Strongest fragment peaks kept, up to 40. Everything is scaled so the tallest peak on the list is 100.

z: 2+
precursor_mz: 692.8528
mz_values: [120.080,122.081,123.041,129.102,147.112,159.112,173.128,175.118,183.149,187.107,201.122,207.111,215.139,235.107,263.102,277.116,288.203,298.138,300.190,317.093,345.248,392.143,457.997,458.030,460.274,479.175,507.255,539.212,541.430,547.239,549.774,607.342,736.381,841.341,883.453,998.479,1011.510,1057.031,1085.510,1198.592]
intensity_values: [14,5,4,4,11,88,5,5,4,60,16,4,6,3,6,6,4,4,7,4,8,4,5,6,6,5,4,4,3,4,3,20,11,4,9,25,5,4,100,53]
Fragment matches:
| m/z | ion |
|---|---|
| 1085.510 | y9 |
| 159.112 | a2 |
| 187.107 | b2 |
| 1198.592 | y10 |
| 998.479 | y8 |
| 607.342 | y5 |
| 201.122 | int. LS |
| 120.080 | imm(F) |
| 147.112 | y1 |
| 736.381 | y6 |
| 883.453 | y7 |
| 345.248 | y3 |
| 300.190 | b3 |
| 460.274 | y4 |
| 263.102 | int. DF |
| 277.116 | int. FE |
| 173.128 | int. LS-CO |
| 479.175 | int. SDFE |
| 392.143 | int. DFE |
| 539.212 | int. DFEF |
| 129.102 | y1-H2O |
| 235.107 | int. DF-CO |
Peptide candidates:
#1 SVLSDFEFDVVK (secure, 99%)
Mods: none | Elemental formula: C64H97N13O21 | Mass error: -0.8 ppm | Intensity explained: 86%

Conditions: Material from Arabidopsis thaliana was analysed. Experimental condition: strain: Col-0; extract: anti-YFP co-immunoprecipitate. Cleaved with trypsin. MS/MS acquired on Q Exactive. Fragment peaks have been charge-reduced to 1+ wherever their charge could be determined.